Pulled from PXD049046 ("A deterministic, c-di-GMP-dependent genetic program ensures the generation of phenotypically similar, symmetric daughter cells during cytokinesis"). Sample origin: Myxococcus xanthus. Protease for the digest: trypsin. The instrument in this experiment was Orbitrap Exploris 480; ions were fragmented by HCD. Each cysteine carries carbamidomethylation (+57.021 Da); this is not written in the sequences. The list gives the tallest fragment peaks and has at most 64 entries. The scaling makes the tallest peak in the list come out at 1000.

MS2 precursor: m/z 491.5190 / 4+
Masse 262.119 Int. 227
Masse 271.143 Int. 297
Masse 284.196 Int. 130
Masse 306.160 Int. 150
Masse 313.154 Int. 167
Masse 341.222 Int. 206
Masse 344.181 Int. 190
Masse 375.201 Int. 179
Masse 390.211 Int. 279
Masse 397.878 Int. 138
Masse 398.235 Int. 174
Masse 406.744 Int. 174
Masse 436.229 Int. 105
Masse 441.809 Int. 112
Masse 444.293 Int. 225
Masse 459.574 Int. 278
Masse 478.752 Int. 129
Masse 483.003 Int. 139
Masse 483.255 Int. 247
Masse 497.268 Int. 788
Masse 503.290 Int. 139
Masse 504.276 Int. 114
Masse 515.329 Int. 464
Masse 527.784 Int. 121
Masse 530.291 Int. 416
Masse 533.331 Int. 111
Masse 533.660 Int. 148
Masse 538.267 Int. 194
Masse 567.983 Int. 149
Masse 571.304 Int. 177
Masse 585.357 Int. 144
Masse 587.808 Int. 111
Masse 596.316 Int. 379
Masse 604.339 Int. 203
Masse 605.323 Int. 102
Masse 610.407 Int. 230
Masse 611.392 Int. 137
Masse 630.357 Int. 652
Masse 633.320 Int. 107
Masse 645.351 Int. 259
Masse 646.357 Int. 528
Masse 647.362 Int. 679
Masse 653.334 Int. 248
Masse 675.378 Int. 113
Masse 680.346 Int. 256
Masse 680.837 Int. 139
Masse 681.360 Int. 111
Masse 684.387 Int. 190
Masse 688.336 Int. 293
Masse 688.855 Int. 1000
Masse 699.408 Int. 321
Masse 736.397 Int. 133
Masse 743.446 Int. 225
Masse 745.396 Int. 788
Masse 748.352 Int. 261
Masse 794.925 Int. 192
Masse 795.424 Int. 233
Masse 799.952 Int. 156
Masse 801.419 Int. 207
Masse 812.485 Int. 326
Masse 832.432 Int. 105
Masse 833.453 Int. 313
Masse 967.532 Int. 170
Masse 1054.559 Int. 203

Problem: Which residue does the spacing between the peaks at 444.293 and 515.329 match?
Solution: They sit 71.036 apart, and that matches alanine (A) (residue mass 71.037).

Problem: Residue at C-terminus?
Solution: Arginine [R].

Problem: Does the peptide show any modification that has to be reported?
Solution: No.

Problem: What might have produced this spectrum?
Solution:
  NFLVIANHSSHLDAGLVR | 0.99

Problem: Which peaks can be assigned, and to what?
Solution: 444.293 -> y4, 515.329 -> y5, 630.357 -> y6, 743.446 -> y7, 967.532 -> y9, 1054.559 -> y10, 527.784 -> y10^2, 596.316 -> y11^2, 397.878 -> y11^3, 653.334 -> y12^2, 688.855 -> y13^2, 459.574 -> y13^3, 745.396 -> y14^2, 497.268 -> y14^3, 794.925 -> y15^2, 530.291 -> y15^3, 567.983 -> y16^3, 262.119 -> b2, 375.201 -> b3, 587.808 -> y11-17^2, 680.346 -> y13-17^2, 736.397 -> y14-18^2, 284.196 -> internal-VIA, 436.229 -> internal-IANH, 795.424 -> y15^2 13C

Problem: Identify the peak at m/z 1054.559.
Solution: At m/z 1054.559: y10, corresponding to the last 10 residues (SSHLDAGLVR), charge 1+.